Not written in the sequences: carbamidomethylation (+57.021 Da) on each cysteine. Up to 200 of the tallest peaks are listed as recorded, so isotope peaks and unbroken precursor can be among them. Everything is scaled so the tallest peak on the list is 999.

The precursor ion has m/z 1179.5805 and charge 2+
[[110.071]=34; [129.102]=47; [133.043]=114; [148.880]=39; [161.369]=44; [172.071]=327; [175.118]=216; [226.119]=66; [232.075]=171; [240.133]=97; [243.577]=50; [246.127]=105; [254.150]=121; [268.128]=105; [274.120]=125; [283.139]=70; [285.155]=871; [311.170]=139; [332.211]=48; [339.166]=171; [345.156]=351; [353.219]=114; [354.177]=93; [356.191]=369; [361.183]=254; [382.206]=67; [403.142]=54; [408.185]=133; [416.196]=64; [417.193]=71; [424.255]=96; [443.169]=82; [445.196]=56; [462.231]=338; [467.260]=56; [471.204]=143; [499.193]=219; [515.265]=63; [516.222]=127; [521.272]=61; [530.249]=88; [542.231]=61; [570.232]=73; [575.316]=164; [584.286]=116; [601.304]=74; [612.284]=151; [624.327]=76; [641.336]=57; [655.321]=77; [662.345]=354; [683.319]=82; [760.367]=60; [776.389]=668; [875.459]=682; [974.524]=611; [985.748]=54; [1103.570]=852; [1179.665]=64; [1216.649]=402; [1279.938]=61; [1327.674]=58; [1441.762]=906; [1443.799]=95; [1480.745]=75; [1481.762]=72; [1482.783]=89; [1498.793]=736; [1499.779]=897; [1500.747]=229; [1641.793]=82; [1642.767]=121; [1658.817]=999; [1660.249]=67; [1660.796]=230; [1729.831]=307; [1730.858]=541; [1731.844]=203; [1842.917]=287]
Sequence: NGLACLACGPQLEVVNSITGER (prob. 50%); NGLACLACGPQLEVVNSLTGER (prob. 50%)
Marked peaks, assuming the first:
m/z 175.118: y1
m/z 361.183: y3
m/z 462.231: y4
m/z 575.316: y5
m/z 662.345: y6
m/z 776.389: y7
m/z 875.459: y8
m/z 974.524: y9
m/z 1103.570: y10
m/z 1216.649: y11
m/z 1441.762: y13
m/z 1498.793: y14
m/z 1658.817: y15
m/z 1729.831: y16
m/z 1842.917: y17
m/z 172.071: b2
m/z 285.155: b3
m/z 356.191: b4
m/z 516.222: b5
m/z 1327.674: y12-NH3
m/z 1641.793: y15-NH3
m/z 268.128: b3-NH3
m/z 339.166: b4-NH3
m/z 499.193: b5-NH3
m/z 612.284: b6-NH3
m/z 683.319: b7-NH3
m/z 226.119: int PQ
m/z 232.075: int AC
m/z 246.127: int CL-CO
m/z 274.120: int CL
m/z 283.139: int GPQ
m/z 345.156: int LAC
m/z 416.196: int ACLA
m/z 443.169: int CGPQ
m/z 133.043: imm. C(cam)

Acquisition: Proteolysis: trypsin. Instrument | Orbitrap Fusion Lumos.